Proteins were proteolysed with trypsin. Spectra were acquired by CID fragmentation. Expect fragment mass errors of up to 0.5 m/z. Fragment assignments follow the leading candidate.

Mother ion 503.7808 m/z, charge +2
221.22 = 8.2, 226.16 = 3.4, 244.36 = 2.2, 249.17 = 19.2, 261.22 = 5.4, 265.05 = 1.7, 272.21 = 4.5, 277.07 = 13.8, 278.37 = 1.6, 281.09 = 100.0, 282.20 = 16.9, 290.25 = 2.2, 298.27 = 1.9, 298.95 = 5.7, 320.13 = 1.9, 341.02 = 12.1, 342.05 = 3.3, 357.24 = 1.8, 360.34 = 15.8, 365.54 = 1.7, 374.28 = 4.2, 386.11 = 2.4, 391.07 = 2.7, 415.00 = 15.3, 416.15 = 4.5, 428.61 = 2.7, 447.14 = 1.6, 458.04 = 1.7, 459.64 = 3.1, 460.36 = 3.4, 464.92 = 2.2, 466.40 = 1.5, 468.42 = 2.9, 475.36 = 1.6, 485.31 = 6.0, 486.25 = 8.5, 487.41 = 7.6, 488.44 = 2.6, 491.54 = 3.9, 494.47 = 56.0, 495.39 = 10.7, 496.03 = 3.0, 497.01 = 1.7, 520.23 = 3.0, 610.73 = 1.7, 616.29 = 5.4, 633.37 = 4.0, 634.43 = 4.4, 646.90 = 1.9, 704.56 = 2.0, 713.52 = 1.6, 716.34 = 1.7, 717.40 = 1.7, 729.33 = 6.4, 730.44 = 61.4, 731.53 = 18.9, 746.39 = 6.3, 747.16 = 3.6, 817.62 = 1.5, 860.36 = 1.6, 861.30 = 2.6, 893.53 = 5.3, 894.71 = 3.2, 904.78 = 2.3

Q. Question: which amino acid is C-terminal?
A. Lysine, written K.

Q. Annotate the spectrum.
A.
mz,ion
261.22,y2 +NK
730.44,y6
893.53,y7 +Y
277.07,b2 +LY
520.23,b4 +NE
633.37,b5 +L
746.39,b6 +L
729.33,b6-17
249.17,a2
494.47,precursor-18^2
731.53,y6 isotope
894.71,y7 isotope

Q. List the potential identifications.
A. LYNELLNK, probability 99%